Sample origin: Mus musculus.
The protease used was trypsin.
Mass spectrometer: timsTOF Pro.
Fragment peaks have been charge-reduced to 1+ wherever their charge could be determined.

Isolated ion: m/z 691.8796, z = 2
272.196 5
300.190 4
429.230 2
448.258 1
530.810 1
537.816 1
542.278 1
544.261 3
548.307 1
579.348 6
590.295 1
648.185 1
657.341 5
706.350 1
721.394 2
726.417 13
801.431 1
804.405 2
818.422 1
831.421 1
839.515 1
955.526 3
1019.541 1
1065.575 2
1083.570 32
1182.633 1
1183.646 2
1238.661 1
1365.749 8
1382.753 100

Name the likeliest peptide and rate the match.
K[Lactyl]VEDLFLTFAK (prob. 0.90)

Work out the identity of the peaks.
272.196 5 a2
300.190 4 b2
429.230 2 b3
448.258 1 y4-H2O
530.810 1 ?
537.816 1 ?
542.278 1 ?
544.261 3 b4
548.307 1 ?
579.348 6 y5
590.295 1 ?
648.185 1 ?
657.341 5 b5
706.350 1 ?
721.394 2 ?
726.417 13 y6
801.431 1 ?
804.405 2 b6
818.422 1 ?
831.421 1 ?
839.515 1 ?
955.526 3 ?
1019.541 1 ?
1065.575 2 ?
1083.570 32 y9
1182.633 1 y10
1183.646 2 ?
1238.661 1 ?
1365.749 8 ?
1382.753 100 prec

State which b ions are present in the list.
b2, b3, b4, b5 and b6.